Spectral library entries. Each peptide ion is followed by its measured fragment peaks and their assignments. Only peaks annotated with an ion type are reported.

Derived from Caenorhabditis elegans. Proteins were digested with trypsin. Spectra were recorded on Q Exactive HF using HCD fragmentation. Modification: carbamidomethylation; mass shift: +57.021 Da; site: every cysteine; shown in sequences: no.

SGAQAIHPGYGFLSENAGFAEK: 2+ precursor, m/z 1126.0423
200.104 665 [int(AQ)]
235.119 1250 [int(HP)]
258.145 1428 [y2-H2O]
276.157 798 [y2]
344.156 998 [b4]
347.194 1894 [y3]
397.184 1069 [b5-H2O]
398.164 1249 [b5-NH3]
415.193 4121 [b5]
494.262 1180 [y4]
500.285 1021 [a6]
510.268 381 [b6-H2O]
528.277 2494 [b6]
551.284 2095 [y5]
622.322 1099 [y6]
637.341 2583 [a7]
647.324 895 [b7-H2O]
665.336 7221 [b7]
736.359 1349 [y7]
793.876 931 [y15(2+)]
862.408 768 [y16(2+)]
865.399 380 [y8]
952.436 1190 [y9]
1117.040 619 [p-H2O(2+)]
1117.535 1050 [p-NH3(2+)]
1269.609 757 [y12]
1299.651 878 [b13]
1489.693 1853 [y14]
1569.736 923 [y15-NH3]
1586.750 9999 [y15]
1629.749 790 [b16]
1705.788 697 [y16-H2O]
1723.807 1460 [y16]
Probability: 0.99

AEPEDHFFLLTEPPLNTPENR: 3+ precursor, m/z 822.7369
173.093 502 [a2]
201.086 480 [b2]
227.102 513 [int(EP)]
289.162 593 [y2]
470.747 740 [y8(2+)]
510.268 515 [y9-H2O(2+)]
515.260 851 [y4]
519.273 9999 [y9(2+)]
616.307 509 [y5]
730.346 984 [y6]
843.430 585 [y7]
940.487 3071 [y8]
973.403 820 [b8]
1037.535 6659 [y9]
1086.494 1849 [b9]
1199.578 1008 [b10]
Probability: 0.99

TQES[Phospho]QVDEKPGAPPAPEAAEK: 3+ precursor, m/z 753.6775
202.119 641 [a2]
212.103 604 [b2-H2O]
226.118 1256 [int(PGA)]
230.114 8129 [b2]
347.192 683 [y3]
354.211 778 [int(KPGA)]
359.155 1036 [b3]
418.228 991 [y4]
455.238 9286 [y9(2+)]
556.236 721 [b5-H3PO4]
567.795 1098 [y12(2+)]
631.840 752 [y13(2+)]
644.326 4711 [y6]
696.364 706 [y14(2+)]
812.411 4709 [y8]
909.467 9999 [y9]
966.463 895 [y19-H3PO4(2+)]
966.972 2004 [y19-H3PO4(2+) isotope]
1134.575 6332 [y12]
Probability: 0.99